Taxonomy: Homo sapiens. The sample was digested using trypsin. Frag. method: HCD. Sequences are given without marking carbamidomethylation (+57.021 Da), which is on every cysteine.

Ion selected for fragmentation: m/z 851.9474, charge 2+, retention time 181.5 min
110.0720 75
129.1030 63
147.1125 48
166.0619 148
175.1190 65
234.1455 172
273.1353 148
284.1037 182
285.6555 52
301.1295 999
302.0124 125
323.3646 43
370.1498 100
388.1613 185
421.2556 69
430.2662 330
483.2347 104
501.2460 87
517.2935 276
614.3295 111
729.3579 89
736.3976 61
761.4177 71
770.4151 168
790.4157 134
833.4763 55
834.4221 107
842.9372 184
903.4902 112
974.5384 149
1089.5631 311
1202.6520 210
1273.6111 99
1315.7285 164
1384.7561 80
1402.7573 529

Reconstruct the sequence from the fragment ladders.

A precursor at m/z 851.9474 with charge 2+ means a neutral mass of 1701.880 Da.

From a start of water plus a proton (19.018), the y ions read from the C-terminal end:
y1 147.1125: +128.0947 = K
y2 234.1455: +87.0330 = S
y4 430.2662: +196.1207 = a gap that may be P + V (this step gives no order)
y5 517.2935: +87.0273 = S
y7 790.4157: +273.1222 = a gap that may be C(+57.02) + L/I, or S + W (this step gives no order)
y8 903.4902: +113.0745 = L/I
y9 974.5384: +71.0482 = A
y10 1089.5631: +115.0247 = D
y11 1202.6520: +113.0889 = L/I
y12 1315.7285: +113.0765 = L/I
y13 1402.7573: +87.0288 = S
End of the y ladder to MH+: 300.13 = a gap that may be H + Y, or N + W (this step gives no order)

Here is the b series, read from the N-terminus and starting from a proton (1.007):
b2 301.1295: +300.1222 = a gap that may be H + Y, or N + W (this step gives no order)
b3 388.1613: +87.0318 = S
b4 501.2460: +113.0847 = L/I
b5 614.3295: +113.0835 = L/I
b6 729.3579: +115.0284 = D
b 1273.6111: +544.2532 = a gap that this step does not resolve

Result: <300.1222>SLLDAL<273.1222>S<196.1207>SK, incomplete where a mass is shown. Mass does not tell L from I, so L stands for either.

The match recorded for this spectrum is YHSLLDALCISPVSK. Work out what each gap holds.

Gap 300.1222 -> YH (300.122)
Gap 273.1222 -> C[Carbamidomethyl]I (273.115)
Gap 196.1207 -> PV (196.121)
Peptide mass: 1701.876 Da (calculated).

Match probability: 99%
Matched peaks: 110.0720 = imm H; 129.1030 = y1-H2O; 147.1125 = y1; 234.1455 = y2; 273.1353 = a2; 301.1295 = b2; 370.1498 = b3-H2O; 388.1613 = b3; 430.2662 = y4; 483.2347 = b4-H2O; 501.2460 = b4; 517.2935 = y5; 614.3295 = b5; 729.3579 = b6; 761.4177 = y14-H2O++; 770.4151 = y14++; 790.4157 = y7; 842.9372 = prec-H2O++; 903.4902 = y8; 974.5384 = y9; 1089.5631 = y10; 1202.6520 = y11; 1273.6111 = b11; 1315.7285 = y12; 1384.7561 = y13-H2O; 1402.7573 = y13